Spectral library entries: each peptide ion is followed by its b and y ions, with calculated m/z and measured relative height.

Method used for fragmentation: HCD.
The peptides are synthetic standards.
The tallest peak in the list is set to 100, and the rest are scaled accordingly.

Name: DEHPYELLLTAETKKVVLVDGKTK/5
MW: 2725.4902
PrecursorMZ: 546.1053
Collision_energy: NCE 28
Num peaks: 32
145.097 3 y4+++
147.113 4 y1
217.142 7 y4++
248.160 2 y2
324.190 2 y6++
382.136 7 b3
386.151 9 b6++
433.277 12 y4
442.693 8 b7++
482.296 3 y13+++
499.235 4 b8++
505.975 14 y14+++
539.658 73 y15+++
548.304 14 y5
555.777 2 b9++
577.352 100 y16+++
615.047 27 y17+++
623.332 2 b16+++
642.252 7 b5
647.372 14 y6
652.742 6 y18+++
656.354 2 b17+++
658.419 3 y12++
722.940 7 y13++
758.459 13 y14++
760.456 7 y7
771.294 35 b6
808.983 13 y15++
859.525 3 y8
865.525 3 y16++
884.378 39 b7
997.463 11 b8

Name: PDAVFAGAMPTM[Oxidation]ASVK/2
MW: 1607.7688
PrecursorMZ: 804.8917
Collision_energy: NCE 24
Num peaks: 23
147.113 4 y1
213.087 12 b2
246.181 3 y2
284.124 49 b3
333.213 4 y3
383.193 64 b4
404.250 1 y4
530.261 35 b5
551.286 1 y5
601.298 45 b6
658.320 10 b7
729.357 25 b8
749.386 62 y7
860.397 27 b9
880.427 36 y8
951.464 22 y9
1008.485 100 y10
1079.522 68 y11
1226.591 78 y12
1325.659 9 y13
1363.602 2 b14
1396.696 4 y14
1462.671 1 b15

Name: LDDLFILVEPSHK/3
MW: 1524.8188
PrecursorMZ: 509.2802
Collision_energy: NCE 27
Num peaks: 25
147.113 4 y1
229.118 51 b2
234.632 7 y4++
284.172 8 y2
299.153 1 y5++
344.145 51 b3
348.687 9 y6++
371.204 5 y3
405.229 15 y7++
457.229 14 b4
461.771 9 y8++
468.257 100 y4
535.306 22 y9++
591.848 7 y10++
597.299 58 y5
604.298 57 b5
649.361 26 y11++
696.367 99 y6
706.875 40 y12++
717.382 44 b6
809.452 78 y7
830.466 13 b7
922.536 27 y8
929.534 2 b8
1069.604 8 y9

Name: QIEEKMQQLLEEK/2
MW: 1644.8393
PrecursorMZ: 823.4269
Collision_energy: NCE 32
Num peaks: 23
147.113 51 y1
242.150 41 b2
276.155 91 y2
371.193 25 b3
405.198 59 y3
500.235 17 b4
508.247 5 b8++
518.282 64 y4
564.790 8 b9++
573.813 27 y9++
631.366 39 y5
638.334 21 y10++
702.856 27 y11++
759.398 50 y12++
887.483 50 y7
1015.488 5 b8
1018.524 100 y8
1128.572 9 b9
1146.619 51 y9
1241.656 6 b10
1275.661 43 y10
1404.704 74 y11
1499.741 5 b12

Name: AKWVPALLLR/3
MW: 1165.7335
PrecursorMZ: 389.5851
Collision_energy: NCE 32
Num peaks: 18
175.119 53 y1
200.139 13 b2
201.147 3 y3++
257.689 1 y4++
288.203 52 y2
291.674 4 b5++
327.192 1 b6++
341.734 8 y6++
386.219 11 b3
401.287 100 y3
485.287 49 b4
514.371 75 y4
582.340 5 b5
585.408 43 y5
653.377 14 b6
682.461 19 y6
766.461 3 b7
781.529 1 y7

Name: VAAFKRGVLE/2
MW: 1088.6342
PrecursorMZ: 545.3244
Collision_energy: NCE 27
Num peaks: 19
148.060 33 y1
171.113 52 b2
242.150 29 b3
261.145 24 y2
389.218 3 b4
415.256 12 b8++
424.753 15 y7++
460.272 100 y8++
471.798 56 b9++
495.790 99 y9++
573.336 14 y5
673.414 4 b6
701.430 38 y6
730.436 4 b7
829.504 18 b8
848.499 34 y7
919.536 61 y8
942.588 5 b9
990.573 12 y9

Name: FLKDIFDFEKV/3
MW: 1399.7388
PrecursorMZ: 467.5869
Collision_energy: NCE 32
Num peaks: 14
118.086 9 y1
246.181 88 y2
252.644 5 b4++
261.160 18 b2
375.224 34 y3
389.255 8 b3
504.282 100 b4
522.292 49 y4
570.800 6 y9++
617.366 63 b5
637.319 68 y5
784.388 17 y6
879.461 7 b7
1012.499 14 y8